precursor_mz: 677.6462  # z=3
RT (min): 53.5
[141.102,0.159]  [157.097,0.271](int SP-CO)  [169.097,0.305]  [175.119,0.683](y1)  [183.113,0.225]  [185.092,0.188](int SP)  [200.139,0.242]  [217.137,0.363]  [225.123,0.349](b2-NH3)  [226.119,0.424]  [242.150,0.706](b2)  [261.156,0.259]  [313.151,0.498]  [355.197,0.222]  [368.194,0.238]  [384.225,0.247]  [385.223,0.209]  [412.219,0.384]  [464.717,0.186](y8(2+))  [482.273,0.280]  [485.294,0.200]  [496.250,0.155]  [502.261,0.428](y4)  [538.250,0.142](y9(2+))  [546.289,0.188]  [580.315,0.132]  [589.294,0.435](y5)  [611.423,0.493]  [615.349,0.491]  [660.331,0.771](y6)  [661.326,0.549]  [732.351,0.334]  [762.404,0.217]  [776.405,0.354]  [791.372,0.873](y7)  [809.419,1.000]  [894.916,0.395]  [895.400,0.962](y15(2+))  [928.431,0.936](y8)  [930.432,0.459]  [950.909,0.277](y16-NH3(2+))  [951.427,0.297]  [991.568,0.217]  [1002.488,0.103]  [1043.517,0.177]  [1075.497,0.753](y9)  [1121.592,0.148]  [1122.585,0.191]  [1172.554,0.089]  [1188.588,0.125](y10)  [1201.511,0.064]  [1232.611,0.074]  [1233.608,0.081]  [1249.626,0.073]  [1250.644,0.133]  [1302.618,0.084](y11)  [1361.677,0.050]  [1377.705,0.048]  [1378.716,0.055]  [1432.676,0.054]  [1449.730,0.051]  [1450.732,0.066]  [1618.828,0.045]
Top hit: LQNEDENIFHMASPTER - 0.99
PTMs: none
Molecular formula: C85H131N25O31S
Theoretical neutral mass: 2029.9164 Da
Share of listed intensity explained: 43%
Backbone bonds with an ion: 10 of 16
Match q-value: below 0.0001
From protein: BCLAF1 and THRAP3 family member 3 (Bclaf3, A2AG58)
Taxon: Mus musculus
Measured neutral mass: 2029.917 Da
Stretches of unproven order: L1-Q2, N3-E6, P14-E16
Likely interfering peptide: MLAEREEALEEADELER [z=3] - y4 546.29, y6 732.35, b8 930.43, b9 1043.52, b10 1172.55

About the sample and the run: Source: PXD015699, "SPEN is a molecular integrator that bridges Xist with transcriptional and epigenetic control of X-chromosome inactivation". The sample was sourced from Mus musculus. Recorded for this sample: material: nuclear extract; extract: GFP-trap immunoprecipitate. Enzyme used for proteolysis: trypsin. Fragment spectra were generated by HCD and measured on Q Exactive HF-X.